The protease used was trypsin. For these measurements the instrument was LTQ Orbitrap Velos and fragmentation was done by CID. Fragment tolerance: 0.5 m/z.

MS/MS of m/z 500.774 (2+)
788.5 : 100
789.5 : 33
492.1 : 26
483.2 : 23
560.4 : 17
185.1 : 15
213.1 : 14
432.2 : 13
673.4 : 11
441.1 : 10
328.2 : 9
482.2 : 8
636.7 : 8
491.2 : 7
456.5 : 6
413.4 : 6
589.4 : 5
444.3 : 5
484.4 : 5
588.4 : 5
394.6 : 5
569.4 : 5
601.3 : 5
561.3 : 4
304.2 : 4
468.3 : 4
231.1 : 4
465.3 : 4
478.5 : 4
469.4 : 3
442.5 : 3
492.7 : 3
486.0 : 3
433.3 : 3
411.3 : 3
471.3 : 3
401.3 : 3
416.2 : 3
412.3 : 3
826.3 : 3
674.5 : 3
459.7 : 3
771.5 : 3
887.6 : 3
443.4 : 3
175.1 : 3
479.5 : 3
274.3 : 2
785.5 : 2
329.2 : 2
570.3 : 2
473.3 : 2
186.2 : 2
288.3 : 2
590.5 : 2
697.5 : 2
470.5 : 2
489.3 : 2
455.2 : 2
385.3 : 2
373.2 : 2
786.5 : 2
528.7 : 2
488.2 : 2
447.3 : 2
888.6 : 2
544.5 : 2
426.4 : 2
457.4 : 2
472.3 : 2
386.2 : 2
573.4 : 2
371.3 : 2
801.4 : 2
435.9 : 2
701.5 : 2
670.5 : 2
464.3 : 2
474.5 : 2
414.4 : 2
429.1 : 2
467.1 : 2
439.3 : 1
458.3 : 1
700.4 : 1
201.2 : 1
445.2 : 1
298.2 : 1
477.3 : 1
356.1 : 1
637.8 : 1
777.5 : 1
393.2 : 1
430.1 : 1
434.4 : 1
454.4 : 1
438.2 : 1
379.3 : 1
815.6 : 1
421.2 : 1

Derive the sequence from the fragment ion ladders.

The precursor appears at m/z 500.774 with charge 2+; its neutral mass is 999.533 Da.

The y ions, taken from the C-terminus, build up from water plus a proton (19.018):
y1 175.1: +156.1 = R
y2 304.2: +129.1 = E
y3 432.2: +128.0 = K/Q
y4 560.4: +128.2 = K/Q
y5 673.4: +113.0 = L/I
y6 788.5: +115.1 = D
y7 887.6: +99.1 = V
Last y ion to whole peptide (MH+): 112.9 = L/I

The b series is read from the N-terminus and starts from a proton (1.007):
b2 213.1: +212.1 = a mass that would fit D + P, or L/I + V
b3 328.2: +115.1 = D
b5 569.4: +241.2 = a mass that would fit K/Q + L/I
b6 697.5: +128.1 = K/Q
What is left from the last b ion to MH+ less water: 285.0 = a mass that would fit E + R, or V + W

The peptide LVDLQQER is the match, with a theoretical mass of 999.535 Da. Caveat: nothing in these steps tells L from I or K from Q.

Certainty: high
Fragment ions: 175.1 -> y1, 185.1 -> a2, 213.1 -> b2, 304.2 -> y2, 328.2 -> b3, 413.4 -> a4, 432.2 -> y3, 433.3 -> y3 iso1, 492.1 -> precursor-H2O(2+), 560.4 -> y4, 561.3 -> y4 iso1, 569.4 -> b5, 570.3 -> b5 iso1, 673.4 -> y5, 674.5 -> y5 iso1, 697.5 -> b6, 771.5 -> y6-NH3, 788.5 -> y6, 789.5 -> y6 iso1, 887.6 -> y7, 888.6 -> y7 iso1